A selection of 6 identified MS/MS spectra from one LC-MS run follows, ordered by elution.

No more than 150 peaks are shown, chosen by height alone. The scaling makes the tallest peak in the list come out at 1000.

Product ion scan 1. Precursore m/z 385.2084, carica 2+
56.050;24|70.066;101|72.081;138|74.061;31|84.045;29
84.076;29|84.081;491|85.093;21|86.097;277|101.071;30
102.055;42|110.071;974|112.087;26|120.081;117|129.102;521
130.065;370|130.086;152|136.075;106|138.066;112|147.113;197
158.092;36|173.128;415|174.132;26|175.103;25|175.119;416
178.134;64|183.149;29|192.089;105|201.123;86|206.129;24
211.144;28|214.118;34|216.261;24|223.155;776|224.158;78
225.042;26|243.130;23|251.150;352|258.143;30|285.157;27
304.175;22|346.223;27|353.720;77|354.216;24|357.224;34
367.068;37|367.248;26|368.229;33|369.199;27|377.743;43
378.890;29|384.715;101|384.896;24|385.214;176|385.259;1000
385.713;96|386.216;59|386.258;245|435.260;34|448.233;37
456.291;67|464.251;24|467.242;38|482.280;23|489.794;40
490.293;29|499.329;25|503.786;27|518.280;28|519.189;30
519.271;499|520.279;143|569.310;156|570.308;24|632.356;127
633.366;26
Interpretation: HIAAAMR (0.90)
Error: -5.5 ppm | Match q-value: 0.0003
Peak assignments: 175.119 -> y1; 448.233 -> y4; 519.271 -> y5; 632.356 -> y6; 251.150 -> b2; 158.092 -> y1-NH3; 304.175 -> b3-H2O; 223.155 -> a2; 214.118 -> internal AAA; 86.097 -> imm(L/I); 110.071 -> imm(H); 112.087 -> imm(R-NH3); 224.158 -> a2 13C

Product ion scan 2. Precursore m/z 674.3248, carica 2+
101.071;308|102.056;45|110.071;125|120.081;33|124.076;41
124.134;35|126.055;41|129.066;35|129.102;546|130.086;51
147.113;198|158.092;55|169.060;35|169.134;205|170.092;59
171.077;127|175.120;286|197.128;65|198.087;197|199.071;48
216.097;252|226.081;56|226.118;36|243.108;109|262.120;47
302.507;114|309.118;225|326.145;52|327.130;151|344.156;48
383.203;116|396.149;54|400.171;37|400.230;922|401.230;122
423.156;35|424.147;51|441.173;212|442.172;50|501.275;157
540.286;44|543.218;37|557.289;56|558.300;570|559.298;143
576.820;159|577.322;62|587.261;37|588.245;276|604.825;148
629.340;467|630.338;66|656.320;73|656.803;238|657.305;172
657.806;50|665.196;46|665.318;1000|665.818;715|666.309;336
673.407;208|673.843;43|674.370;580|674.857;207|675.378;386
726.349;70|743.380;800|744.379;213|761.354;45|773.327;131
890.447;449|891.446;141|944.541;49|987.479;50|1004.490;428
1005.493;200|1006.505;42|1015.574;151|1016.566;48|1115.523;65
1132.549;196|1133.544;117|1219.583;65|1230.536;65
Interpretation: QSQNFNAGTPQR (0.99)
Error: +1.7 ppm | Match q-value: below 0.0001
Peak assignments: 175.120 -> y1; 400.230 -> y3; 501.275 -> y4; 558.300 -> y5; 629.340 -> y6; 743.380 -> y7; 890.447 -> y8; 1004.490 -> y9; 1132.549 -> y10; 1219.583 -> y11; 216.097 -> b2; 344.156 -> b3; 158.092 -> y1-NH3; 383.203 -> y3-NH3; 540.286 -> y5-H2O; 726.349 -> y7-NH3; 1115.523 -> y10-NH3; 198.087 -> b2-H2O; 199.071 -> b2-NH3; 326.145 -> b3-H2O; 327.130 -> b3-NH3; 441.173 -> b4-NH3; 587.261 -> b5-H2O; 588.245 -> b5-NH3; 773.327 -> b7-NH3; 101.071 -> a1; 665.318 -> prec-H2O^2; 129.066 -> internal AG; 226.118 -> internal PQ; 243.108 -> internal QN; 262.120 -> internal NF; 120.081 -> imm(F); 401.230 -> y3 13C; 559.298 -> y5 13C; 630.338 -> y6 13C; 665.818 -> prec-H2O^2 13C; 744.379 -> y7 13C; 891.446 -> y8 13C; 1005.493 -> y9 13C; 1006.505 -> y9 13C2; 1133.544 -> y10 13C

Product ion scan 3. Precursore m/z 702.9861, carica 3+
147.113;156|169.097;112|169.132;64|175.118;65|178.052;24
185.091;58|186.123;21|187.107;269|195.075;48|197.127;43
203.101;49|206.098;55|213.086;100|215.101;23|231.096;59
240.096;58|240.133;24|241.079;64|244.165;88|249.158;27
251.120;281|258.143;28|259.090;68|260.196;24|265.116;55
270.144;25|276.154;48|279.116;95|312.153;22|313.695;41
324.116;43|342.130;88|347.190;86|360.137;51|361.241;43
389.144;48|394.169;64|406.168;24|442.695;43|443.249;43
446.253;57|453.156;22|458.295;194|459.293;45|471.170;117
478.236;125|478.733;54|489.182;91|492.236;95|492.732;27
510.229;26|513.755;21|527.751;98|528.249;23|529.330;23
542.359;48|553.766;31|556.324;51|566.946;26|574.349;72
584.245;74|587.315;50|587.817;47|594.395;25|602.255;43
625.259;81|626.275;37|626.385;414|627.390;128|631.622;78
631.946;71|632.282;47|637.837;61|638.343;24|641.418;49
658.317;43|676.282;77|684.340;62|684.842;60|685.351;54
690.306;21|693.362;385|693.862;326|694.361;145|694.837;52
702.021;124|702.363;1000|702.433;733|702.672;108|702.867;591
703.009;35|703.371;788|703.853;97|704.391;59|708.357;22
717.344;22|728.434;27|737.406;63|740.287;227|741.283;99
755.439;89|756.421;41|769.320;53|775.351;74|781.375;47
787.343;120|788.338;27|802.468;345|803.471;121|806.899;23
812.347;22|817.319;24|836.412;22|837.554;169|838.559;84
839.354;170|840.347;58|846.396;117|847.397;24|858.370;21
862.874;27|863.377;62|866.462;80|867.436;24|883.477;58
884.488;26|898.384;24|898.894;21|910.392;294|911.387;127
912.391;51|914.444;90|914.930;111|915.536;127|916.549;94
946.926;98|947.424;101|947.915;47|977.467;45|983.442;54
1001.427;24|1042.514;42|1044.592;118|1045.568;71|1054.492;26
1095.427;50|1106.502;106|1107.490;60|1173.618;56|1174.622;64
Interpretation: DVPATNC[Carbamidomethyl]KDPVAVDDM[Oxidation]TSR (0.99)
Error: +0.3 ppm | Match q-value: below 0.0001
Peak assignments: 175.118 -> y1; 510.229 -> y4; 625.259 -> y5; 740.287 -> y6; 839.354 -> y7; 910.392 -> y8; 1106.502 -> y10; 553.766 -> y10^2; 812.347 -> y14^2; 862.874 -> y15^2; 898.384 -> y16^2; 946.926 -> y17^2; 631.622 -> y17^3; 215.101 -> b2; 312.153 -> b3; 1001.427 -> b9; 684.340 -> b13^2; 775.351 -> y7-CH4SO; 846.396 -> y8-CH4SO; 1042.514 -> y10-CH4SO; 602.255 -> y11-H2O^2; 914.930 -> y17-CH4SO^2; 983.442 -> b9-H2O; 626.275 -> b12-NH3^2; 187.107 -> a2; 684.842 -> b13^2 13C; 847.397 -> y8-CH4SO 13C; 947.424 -> y17^2 13C

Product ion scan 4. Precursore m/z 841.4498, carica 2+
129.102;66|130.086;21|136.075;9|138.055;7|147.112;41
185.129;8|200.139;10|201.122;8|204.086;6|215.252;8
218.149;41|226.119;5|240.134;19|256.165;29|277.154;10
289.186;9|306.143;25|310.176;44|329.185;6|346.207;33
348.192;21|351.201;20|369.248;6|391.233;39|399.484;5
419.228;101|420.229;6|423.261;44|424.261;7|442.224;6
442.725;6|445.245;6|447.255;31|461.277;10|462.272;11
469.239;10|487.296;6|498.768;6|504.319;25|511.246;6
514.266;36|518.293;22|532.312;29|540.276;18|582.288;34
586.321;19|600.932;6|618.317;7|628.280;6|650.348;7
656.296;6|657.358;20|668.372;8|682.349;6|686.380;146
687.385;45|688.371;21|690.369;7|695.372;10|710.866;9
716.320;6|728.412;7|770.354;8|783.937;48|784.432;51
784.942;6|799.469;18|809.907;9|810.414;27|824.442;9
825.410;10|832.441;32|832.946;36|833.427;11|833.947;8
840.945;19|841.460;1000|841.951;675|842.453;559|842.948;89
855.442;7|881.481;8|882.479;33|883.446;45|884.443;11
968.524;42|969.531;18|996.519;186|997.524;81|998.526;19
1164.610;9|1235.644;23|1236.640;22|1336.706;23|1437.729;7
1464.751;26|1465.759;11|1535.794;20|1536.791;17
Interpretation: DGRGAAQNIIPAATGAAK (0.99)
Error: -3.4 ppm | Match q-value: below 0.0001
Peak assignments: 147.112 -> y1; 218.149 -> y2; 289.186 -> y3; 346.207 -> y4; 447.255 -> y5; 518.293 -> y6; 686.380 -> y8; 799.469 -> y9; 783.937 -> y17^2; 770.354 -> b8; 883.446 -> b9; 442.224 -> b9^2; 996.519 -> b10; 498.768 -> b10^2; 1164.610 -> b12; 1235.644 -> b13; 618.317 -> b13^2; 1336.706 -> b14; 1464.751 -> b16; 1535.794 -> b17; 129.102 -> y1-H2O; 130.086 -> y1-NH3; 200.139 -> y2-H2O; 201.122 -> y2-NH3; 329.185 -> y4-NH3; 668.372 -> y8-H2O; 391.233 -> y9-H2O^2; 855.442 -> a9; 968.524 -> a10; 832.441 -> prec-H2O^2; 240.134 -> internal PAA; 469.239 -> internal PAATGA; 442.725 -> b9^2 13C; 687.385 -> y8 13C; 784.432 -> y17^2 13C; 832.946 -> prec-H2O^2 13C; 884.443 -> b9 13C; 969.531 -> a10 13C; 997.524 -> b10 13C; 998.526 -> b10 13C2; 1236.640 -> b13 13C; 1465.759 -> b16 13C; 1536.791 -> b17 13C

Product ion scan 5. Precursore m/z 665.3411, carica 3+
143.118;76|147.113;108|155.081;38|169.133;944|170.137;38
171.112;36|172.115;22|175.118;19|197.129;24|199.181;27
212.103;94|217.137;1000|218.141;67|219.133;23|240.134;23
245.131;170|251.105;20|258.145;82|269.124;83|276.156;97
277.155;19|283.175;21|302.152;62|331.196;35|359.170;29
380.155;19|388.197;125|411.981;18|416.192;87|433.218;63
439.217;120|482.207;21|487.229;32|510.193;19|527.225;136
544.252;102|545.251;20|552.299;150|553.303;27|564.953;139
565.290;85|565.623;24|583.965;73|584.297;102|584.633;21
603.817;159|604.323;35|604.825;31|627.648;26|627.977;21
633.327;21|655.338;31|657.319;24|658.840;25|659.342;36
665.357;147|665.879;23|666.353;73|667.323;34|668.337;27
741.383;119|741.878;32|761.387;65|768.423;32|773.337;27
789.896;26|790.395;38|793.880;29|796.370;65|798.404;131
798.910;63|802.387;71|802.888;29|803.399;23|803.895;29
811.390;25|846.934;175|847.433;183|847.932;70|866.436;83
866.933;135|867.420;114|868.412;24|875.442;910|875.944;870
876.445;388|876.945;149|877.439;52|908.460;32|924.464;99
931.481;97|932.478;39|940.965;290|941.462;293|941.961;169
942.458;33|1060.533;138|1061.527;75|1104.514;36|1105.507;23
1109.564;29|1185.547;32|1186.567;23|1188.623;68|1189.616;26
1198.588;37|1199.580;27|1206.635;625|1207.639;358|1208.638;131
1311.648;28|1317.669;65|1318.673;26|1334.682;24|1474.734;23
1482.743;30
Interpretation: IMGPNFQPGKKEDLYEK (0.99)
Error: +1.8 ppm | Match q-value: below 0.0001
Peak assignments: 147.113 -> y1; 276.156 -> y2; 439.217 -> y3; 552.299 -> y4; 667.323 -> y5; 796.370 -> y6; 924.464 -> y7; 1109.564 -> y9; 1206.635 -> y10; 603.817 -> y10^2; 1334.682 -> y11; 741.383 -> y12^2; 798.404 -> y13^2; 846.934 -> y14^2; 564.953 -> y14^3; 875.442 -> y15^2; 583.965 -> y15^3; 940.965 -> y16^2; 627.648 -> y16^3; 245.131 -> b2; 302.152 -> b3; 258.145 -> y2-H2O; 1188.623 -> y10-H2O; 1317.669 -> y11-NH3; 658.840 -> y11-H2O^2; 789.896 -> y13-NH3^2; 866.436 -> y15-H2O^2; 866.933 -> y15-NH3^2; 867.420 -> b8-H2O; 868.412 -> b8-NH3; 655.338 -> b12-H2O^2; 217.137 -> a2; 659.342 -> prec-H2O^3; 155.081 -> internal GP; 212.103 -> internal PN; 269.124 -> internal GPN; 277.155 -> internal LY; 283.175 -> internal PGK; 359.170 -> internal PNF; 416.192 -> internal GPNF; 487.229 -> internal PNFQ; 218.141 -> a2 13C; 553.303 -> y4 13C; 565.290 -> y14^3 13C; 565.623 -> y14^3 13C2; 584.297 -> y15^3 13C; 584.633 -> y15^3 13C2; 604.323 -> y10^2 13C; 604.825 -> y10^2 13C2; 627.977 -> y16^3 13C; 741.878 -> y12^2 13C; 790.395 -> y13-NH3^2 13C; 798.910 -> y13^2 13C; 847.433 -> y14^2 13C; 847.932 -> y14^2 13C2; 875.944 -> y15^2 13C; 876.445 -> y15^2 13C2; 876.945 -> y15^2 13C3; 941.462 -> y16^2 13C; 941.961 -> y16^2 13C2; 942.458 -> y16^2 13C3; 1207.639 -> y10 13C; 1208.638 -> y10 13C2; 1318.673 -> y11-NH3 13C

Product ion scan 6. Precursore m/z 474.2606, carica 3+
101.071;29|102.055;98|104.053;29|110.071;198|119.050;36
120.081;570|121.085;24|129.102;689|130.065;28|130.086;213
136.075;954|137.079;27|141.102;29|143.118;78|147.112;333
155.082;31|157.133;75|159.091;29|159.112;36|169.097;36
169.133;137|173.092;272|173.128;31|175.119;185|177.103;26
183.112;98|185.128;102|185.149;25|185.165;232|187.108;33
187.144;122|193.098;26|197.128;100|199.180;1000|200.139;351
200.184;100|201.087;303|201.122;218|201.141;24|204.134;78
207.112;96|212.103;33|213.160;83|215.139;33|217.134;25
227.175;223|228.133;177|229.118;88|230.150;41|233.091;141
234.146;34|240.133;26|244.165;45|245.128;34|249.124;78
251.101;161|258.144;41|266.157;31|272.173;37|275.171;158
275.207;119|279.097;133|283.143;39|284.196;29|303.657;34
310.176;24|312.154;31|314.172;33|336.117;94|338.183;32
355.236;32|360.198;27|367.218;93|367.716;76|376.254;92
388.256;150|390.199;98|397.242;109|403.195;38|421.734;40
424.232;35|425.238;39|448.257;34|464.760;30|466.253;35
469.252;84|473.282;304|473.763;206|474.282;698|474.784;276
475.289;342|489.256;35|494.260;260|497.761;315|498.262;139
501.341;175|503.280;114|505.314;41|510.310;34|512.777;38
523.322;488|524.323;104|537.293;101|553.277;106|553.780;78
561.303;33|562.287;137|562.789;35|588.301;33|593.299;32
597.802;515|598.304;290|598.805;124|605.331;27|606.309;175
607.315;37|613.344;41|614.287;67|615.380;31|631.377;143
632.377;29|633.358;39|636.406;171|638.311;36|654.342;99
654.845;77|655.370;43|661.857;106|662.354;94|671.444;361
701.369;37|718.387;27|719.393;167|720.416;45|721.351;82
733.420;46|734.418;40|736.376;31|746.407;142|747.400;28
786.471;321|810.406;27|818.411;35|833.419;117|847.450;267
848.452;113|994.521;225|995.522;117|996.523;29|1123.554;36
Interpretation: LIAEFTDKLNEK (0.99)
Error: -0.7 ppm | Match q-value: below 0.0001
Peak assignments: 147.112 -> y1; 390.199 -> y3; 503.280 -> y4; 631.377 -> y5; 746.407 -> y6; 847.450 -> y7; 424.232 -> y7^2; 994.521 -> y8; 497.761 -> y8^2; 1123.554 -> y9; 562.287 -> y9^2; 597.802 -> y10^2; 654.342 -> y11^2; 227.175 -> b2; 129.102 -> y1-H2O; 130.086 -> y1-NH3; 258.144 -> y2-H2O; 130.065 -> y2-NH3^2; 489.256 -> y8-NH3^2; 553.277 -> y9-H2O^2; 199.180 -> a2; 314.172 -> internal IAE; 102.055 -> imm(E); 120.081 -> imm(F); 121.085 -> imm(F) 13C; 200.184 -> a2 13C; 498.262 -> y8^2 13C; 553.780 -> y9-H2O^2 13C; 562.789 -> y9^2 13C; 598.304 -> y10^2 13C; 598.805 -> y10^2 13C2; 632.377 -> y5 13C; 654.845 -> y11^2 13C; 848.452 -> y7 13C; 995.522 -> y8 13C; 996.523 -> y8 13C2

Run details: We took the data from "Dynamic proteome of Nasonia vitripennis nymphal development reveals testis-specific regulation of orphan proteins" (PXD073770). Sample from Nasonia vitripennis. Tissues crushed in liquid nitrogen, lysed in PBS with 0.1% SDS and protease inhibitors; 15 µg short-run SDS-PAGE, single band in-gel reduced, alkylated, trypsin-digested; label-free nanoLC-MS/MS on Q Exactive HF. Protease for the digest: trypsin. Instrument of acquisition: Q Exactive HF.